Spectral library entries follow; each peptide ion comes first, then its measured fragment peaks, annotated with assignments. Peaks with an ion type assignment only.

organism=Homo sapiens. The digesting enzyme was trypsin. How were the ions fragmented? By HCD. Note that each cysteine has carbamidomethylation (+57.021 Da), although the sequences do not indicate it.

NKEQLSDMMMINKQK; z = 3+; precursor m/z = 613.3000
101.072 (0.08) imm Q,
102.056 (0.13) imm E,
104.054 (0.44) imm M,
129.103 (1.00) y1-H2O,
130.086 (0.14) y1-NH3,
147.113 (0.26) y1,
226.119 (0.22) b2-NH3,
243.146 (0.22) b2,
257.161 (0.08) y2-H2O,
258.146 (0.12) y2-NH3,
275.171 (0.07) y2,
354.177 (0.08) b3-H2O,
372.188 (0.08) b3,
403.267 (0.04) y3,
484.288 (0.04) internal INKQ,
517.313 (0.17) y4,
630.395 (0.17) y5,
700.364 (0.44) b6,
761.434 (0.19) y6,
815.392 (0.15) b7,
892.473 (0.13) y7
Chance of being right: 90%

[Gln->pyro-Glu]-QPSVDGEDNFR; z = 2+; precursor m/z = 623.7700
120.081 (0.05) imm F,
159.113 (0.35) internal SV-CO,
175.119 (0.05) y1,
181.097 (0.09) a2,
187.108 (0.09) internal SV,
209.091 (0.17) b2,
296.125 (0.11) b3,
302.134 (0.04) internal SVD,
322.187 (0.02) y2,
377.180 (0.04) b4-H2O,
436.230 (0.11) y3,
551.258 (0.20) y4,
680.301 (0.05) y5,
737.320 (0.69) y6,
834.335 (0.14) y7-H2O,
852.347 (1.00) y7,
951.414 (0.04) y8,
1038.456 (0.05) y9
Chance of being right: 99%